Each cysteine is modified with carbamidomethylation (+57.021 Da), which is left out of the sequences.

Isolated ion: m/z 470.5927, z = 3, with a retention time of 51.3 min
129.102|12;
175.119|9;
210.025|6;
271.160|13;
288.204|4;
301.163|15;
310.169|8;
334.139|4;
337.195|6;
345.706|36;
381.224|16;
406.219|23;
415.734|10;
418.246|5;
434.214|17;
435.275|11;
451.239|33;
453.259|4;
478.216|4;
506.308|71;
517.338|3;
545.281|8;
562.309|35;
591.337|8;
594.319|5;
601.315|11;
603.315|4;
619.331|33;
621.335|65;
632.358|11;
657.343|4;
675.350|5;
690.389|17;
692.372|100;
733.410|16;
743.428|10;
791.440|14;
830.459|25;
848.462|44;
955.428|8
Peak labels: 175.12 = y1, 288.20 = y2, 435.28 = y3, 506.31 = y4, 621.34 = y5, 692.37 = y6, 791.44 = y7, 848.46 = y8, 434.21 = b3, 562.31 = b4, 619.33 = b5, 310.17 = b5++, 418.25 = y3-NH3, 675.35 = y6-NH3, 830.46 = y8-H2O, 415.73 = y8-H2O++, 545.28 = b4-NH3, 601.32 = b5-H2O, 301.16 = b5-H2O++, 406.22 = a3, 591.34 = a5, 334.14 = internal DAF
Best candidate: RNYKGVADAFIR - 99%
Monoisotopic mass: 1408.7575 Da; Precursor mass error: -0.9 ppm; Intensity explained: 71%; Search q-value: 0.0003; From protein: Mitochondrial substrate carrier protein (CHLRE_16g672650v5, A0A2K3CVN0); Taxon: Chlamydomonas reinhardtii; Order taken from the database: R1-Y3

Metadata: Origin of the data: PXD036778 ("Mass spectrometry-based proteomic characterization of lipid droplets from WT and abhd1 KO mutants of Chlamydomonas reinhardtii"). The sample originates from Chlamydomonas reinhardtii. The sample: material: isolated lipid droplets; treatment: nitrogen starvation; genotype: abhd1-1 knockout. Digestion of the proteins employed trypsin. Instrument of acquisition: Q Exactive HF.